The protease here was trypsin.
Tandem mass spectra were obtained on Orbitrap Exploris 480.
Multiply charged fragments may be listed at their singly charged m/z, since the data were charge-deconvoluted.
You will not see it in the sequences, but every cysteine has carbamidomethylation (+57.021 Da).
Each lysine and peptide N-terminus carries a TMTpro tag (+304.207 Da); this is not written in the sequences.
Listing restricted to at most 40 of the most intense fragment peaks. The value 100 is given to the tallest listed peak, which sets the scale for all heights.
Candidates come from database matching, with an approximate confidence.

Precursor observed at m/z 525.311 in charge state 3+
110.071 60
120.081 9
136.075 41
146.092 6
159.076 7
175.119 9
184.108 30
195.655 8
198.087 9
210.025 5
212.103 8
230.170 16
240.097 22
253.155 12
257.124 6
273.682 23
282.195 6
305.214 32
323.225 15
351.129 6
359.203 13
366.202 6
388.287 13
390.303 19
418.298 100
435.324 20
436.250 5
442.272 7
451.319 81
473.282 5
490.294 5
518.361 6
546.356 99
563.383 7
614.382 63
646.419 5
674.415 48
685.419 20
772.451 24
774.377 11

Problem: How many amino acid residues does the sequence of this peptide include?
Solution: Peptide length = 8 residues.

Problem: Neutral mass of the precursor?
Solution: 1572.911 Da, obtained as 3 × (m/z − 1.00728).

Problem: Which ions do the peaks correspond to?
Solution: 451.319 is y1; 614.382 is y2; 685.419 is y3; 772.451 is y4; 418.298 is b1; 546.356 is b2; 674.415 is b3; 390.303 is a1; 518.361 is a2; 646.419 is a3; 159.076 is SA internal; 257.124 is QQ internal; 136.075 is imm(Y); 305.214 is intact tag

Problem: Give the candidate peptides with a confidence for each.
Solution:
1) LQQQSAYK (prob. 99%)

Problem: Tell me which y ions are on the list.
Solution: y1, y2, y3 and y4.